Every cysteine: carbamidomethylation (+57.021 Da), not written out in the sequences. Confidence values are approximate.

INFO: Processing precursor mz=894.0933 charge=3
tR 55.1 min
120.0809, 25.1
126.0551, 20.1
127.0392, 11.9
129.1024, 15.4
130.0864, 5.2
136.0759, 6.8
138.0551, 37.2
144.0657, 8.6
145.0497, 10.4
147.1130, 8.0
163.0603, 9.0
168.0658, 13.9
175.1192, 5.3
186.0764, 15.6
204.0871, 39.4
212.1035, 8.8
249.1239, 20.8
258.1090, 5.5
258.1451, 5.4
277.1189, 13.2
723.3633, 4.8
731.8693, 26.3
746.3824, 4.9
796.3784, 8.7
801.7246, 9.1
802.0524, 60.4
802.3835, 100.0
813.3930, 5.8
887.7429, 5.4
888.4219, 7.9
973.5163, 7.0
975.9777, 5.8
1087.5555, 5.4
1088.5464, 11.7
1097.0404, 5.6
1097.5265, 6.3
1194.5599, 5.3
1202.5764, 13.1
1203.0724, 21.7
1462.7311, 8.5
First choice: FEPNNQNQQIN[Deamidated]QHNNLNTQQQK
Confidence: 25%
Next best: FEPNNQN[Deamidated]QQINQHNNLNTQQQK (prob. 25%); FEPNNQNQQINQHN[Deamidated]NLNTQQQK (prob. 10%); FEPNNQNQQ[Deamidated]INQHNNLNTQQQK (prob. 10%)
Observed mass: 2679.258 Da
Matched peaks (best match): y20³⁺ isotope (802.38), y20³⁺ (802.05), immonium F (120.08), y20²⁺ isotope (1203.07), a2 (249.12), y1-H2O (129.10), b2 (277.12), y20²⁺ (1202.58), y1 (147.11), p-NH3³⁺ (888.42), y8 (973.52), y16²⁺ (975.98), y18²⁺ (1097.04), y2-NH3 (258.15), y9 (1087.56), b20-H2O²⁺ (1194.56), y1-NH3 (130.09), y6 (746.38)

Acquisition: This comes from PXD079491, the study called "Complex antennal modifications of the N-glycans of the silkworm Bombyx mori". Source organism: Bombyx mori. The study characterises the N-glycome and N-glycoproteome of the silkworm Bombyx mori larvae and pupae, including virus-susceptible and virus-resistant strains, and finds glucuronylated and phosphorylcholine-modified glycans. The deposited run is a HILIC-enriched tryptic glycopeptide sample used to identify which proteins carry these glycans. Sample conditions: extract: HILIC glycopeptide enrichment, trypsin in-solution digest. The digestion used trypsin. Fragment spectra were generated by HCD and measured on Q Exactive HF.